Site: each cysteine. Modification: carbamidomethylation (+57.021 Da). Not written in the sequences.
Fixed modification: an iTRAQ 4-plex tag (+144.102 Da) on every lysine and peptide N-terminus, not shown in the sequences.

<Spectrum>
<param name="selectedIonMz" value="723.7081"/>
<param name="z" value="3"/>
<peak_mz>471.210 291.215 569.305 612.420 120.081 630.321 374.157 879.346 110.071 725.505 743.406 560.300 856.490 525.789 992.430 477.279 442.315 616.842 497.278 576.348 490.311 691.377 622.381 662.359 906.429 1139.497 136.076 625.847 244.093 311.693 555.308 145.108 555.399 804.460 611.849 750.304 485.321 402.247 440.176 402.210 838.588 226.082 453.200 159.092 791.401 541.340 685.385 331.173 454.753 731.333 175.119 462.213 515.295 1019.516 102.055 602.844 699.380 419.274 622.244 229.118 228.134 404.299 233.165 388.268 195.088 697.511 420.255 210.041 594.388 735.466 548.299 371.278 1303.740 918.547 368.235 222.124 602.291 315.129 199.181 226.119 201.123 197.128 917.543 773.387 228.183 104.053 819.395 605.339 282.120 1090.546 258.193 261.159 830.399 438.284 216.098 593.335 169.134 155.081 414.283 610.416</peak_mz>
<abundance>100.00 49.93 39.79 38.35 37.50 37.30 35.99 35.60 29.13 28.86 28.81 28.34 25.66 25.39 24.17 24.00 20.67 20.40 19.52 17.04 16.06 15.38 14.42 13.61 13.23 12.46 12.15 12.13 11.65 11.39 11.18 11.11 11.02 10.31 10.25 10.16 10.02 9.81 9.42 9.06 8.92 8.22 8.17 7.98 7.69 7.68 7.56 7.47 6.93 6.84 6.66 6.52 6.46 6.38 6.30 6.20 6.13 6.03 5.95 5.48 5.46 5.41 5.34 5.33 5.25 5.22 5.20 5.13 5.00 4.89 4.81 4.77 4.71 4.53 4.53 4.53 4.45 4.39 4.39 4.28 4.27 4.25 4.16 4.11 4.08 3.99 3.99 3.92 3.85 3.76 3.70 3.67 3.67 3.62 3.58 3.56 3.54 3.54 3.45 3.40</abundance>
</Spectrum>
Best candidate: GEMCQEIFLLIDVGEK
Certainty: very strong
Mods: only the fixed ones; Precursor error: -3.5 ppm; Share of listed intensity explained: 25%; Bond coverage: 14 of 15; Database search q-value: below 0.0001; Protein: Ly6/PLAUR domain containing 10 (Lypd10, Q810N3); Taxon: Mus musculus; Order taken from the database: G1-E2
Annotation: y1 at 291.215 | Imm-F at 120.081 | b6 at 879.346 | b7 at 992.430 | y3 at 477.279 | y4 at 576.348 | y5 at 691.377 | b8 at 1139.497 | intact tag at 145.108 | y6 at 804.460 | b5 at 750.304 | y2-18 at 402.247 | b2 at 331.173 | b3 at 462.213 | Imm-E at 102.055 | b4 at 622.244 | y2 at 420.255 | y7 13C at 918.547 | y7 at 917.543 | Imm-M at 104.053

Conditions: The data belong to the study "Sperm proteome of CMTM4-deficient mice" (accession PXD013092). Sample organism: Mus musculus. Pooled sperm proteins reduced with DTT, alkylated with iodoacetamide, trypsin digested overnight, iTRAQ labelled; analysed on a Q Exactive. Conditions of this sample: material: sperm; itraq mix: Cmtm4 knockout and wild type. Protease: trypsin. The mass spectrometer used for acquisition was Q Exactive.